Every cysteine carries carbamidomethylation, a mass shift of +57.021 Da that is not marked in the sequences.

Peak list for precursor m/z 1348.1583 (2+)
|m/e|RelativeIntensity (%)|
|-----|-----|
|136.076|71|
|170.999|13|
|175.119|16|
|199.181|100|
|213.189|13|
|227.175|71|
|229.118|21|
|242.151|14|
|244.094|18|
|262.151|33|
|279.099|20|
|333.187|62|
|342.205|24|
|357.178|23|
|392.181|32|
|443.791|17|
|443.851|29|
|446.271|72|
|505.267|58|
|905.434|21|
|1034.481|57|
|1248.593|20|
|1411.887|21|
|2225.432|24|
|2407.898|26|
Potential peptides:
* LIYDLQDETELNTIENETDIASR [0.90]
Theoretical neutral mass: 2694.2872 Da
Error: +5.5 ppm
Cleavages seen: 9 of 22
Order not fixed by the main ion series: Y3-D4, L5-N12, T13-I14, N16-D19
Fragment annotation: y1 175.12; y2 262.15; y3 333.19; y4 446.27; y8 905.43; y9 1034.48; y11 1248.59; b2 227.18; b4 505.27; a2 199.18; internal-DL 229.12; internal-LQ 242.15; internal-QD 244.09; internal-YD 279.10; internal-DLQ 357.18; internal-IYD 392.18; imm(Y) 136.08

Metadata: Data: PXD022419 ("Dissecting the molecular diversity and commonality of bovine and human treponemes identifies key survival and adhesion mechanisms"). Experimental condition: material: cell pellet. Digestion was done with trypsin. MS used: Q Exactive.